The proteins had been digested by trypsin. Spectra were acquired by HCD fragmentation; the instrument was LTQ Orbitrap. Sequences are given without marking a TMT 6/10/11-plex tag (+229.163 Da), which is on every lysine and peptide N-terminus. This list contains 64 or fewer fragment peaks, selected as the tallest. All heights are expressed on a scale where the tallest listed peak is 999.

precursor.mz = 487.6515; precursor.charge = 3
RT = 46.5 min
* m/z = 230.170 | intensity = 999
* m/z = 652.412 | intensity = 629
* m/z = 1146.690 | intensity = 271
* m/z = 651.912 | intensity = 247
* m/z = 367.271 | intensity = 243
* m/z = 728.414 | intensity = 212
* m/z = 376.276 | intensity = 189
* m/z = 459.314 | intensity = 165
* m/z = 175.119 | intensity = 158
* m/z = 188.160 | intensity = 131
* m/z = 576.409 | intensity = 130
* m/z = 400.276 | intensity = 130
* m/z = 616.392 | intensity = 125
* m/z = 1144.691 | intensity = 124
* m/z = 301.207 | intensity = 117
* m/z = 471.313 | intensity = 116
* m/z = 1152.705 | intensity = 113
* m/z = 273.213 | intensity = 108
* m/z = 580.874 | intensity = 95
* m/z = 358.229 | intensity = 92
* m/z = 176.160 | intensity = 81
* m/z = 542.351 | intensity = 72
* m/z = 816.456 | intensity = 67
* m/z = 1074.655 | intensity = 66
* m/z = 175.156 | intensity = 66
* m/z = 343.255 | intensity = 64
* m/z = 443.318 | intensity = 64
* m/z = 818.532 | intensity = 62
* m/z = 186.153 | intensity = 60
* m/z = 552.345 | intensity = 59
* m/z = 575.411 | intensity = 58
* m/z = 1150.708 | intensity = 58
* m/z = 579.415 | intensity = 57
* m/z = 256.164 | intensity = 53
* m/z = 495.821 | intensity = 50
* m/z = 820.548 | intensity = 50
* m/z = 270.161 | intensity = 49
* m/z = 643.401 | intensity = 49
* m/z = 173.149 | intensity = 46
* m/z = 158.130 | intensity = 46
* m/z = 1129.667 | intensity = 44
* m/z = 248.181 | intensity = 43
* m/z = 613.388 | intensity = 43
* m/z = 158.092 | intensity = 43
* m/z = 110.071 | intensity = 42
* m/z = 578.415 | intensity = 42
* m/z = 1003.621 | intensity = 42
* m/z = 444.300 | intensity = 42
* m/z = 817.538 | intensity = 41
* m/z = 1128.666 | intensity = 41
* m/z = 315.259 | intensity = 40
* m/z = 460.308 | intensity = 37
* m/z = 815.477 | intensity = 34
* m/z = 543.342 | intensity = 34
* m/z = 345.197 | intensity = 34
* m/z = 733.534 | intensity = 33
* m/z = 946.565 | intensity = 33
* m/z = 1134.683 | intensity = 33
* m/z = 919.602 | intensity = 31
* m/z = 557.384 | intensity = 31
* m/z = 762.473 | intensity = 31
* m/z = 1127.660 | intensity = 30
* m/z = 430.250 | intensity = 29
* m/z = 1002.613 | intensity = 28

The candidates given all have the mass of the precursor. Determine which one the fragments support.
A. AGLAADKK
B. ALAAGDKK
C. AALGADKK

Which one? A, AGLAADKK.

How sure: high
Peak annotations: tag ion = 230.170, int(LAA) = 256.164, a1 = 273.213, b1 = 301.207, b2 = 358.229, y2^2 = 367.271, y1 = 376.276, a3 = 443.318, y4^2 = 460.308, b3 = 471.313, y5^2 = 495.821, b4 = 542.351, b7^2 = 543.342, y7^2 = 580.874, b5 = 613.388, b6 = 728.414, y2 = 733.534, y4 = 919.602